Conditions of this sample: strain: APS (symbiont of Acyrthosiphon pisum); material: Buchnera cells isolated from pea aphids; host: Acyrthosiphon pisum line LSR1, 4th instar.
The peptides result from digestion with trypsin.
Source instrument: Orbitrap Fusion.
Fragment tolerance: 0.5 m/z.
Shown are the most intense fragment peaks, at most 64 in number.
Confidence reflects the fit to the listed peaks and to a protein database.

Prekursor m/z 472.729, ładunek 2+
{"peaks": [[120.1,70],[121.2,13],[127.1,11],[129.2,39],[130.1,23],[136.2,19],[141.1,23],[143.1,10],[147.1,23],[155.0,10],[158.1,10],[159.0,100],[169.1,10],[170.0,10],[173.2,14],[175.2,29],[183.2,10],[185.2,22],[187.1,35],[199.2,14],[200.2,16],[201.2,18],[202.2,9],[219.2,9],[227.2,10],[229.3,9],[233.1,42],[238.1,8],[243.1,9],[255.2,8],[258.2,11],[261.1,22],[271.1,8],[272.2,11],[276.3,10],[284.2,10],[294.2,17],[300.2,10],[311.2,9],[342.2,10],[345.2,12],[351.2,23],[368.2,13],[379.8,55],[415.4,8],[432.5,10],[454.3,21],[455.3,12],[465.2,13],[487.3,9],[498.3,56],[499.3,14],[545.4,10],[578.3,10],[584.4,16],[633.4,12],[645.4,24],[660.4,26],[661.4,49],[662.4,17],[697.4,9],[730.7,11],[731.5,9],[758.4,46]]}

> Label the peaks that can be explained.
147.1 (y1+ +K); 294.2 (y2+ +F); 351.2 (y3+ +G); 498.3 (y4+ +F); 661.4 (y5+ +Y); 758.4 (y6+ +P); 379.8 (y6++); 415.4 (y7++ +A); 187.1 (b2+ +DA); 284.2 (b3+ +P); 129.2 (y1-H2O+); 169.1 (b2-H2O+); 159.0 (a2+); 120.1 (F immonium); 136.2 (Y immonium); 499.3 (y4+ isotope); 662.4 (y5+ isotope)

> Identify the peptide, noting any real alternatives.
DAPYFGFK
Assignment confidence: 99%

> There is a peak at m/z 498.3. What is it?
The peak at m/z 498.3 comes from y4+, that is, the last 4 residues (FGFK), charge 1+.

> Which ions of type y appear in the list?
y1, y2, y3, y4, y5, y6 and y7.

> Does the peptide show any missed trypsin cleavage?
Missed sites: 0.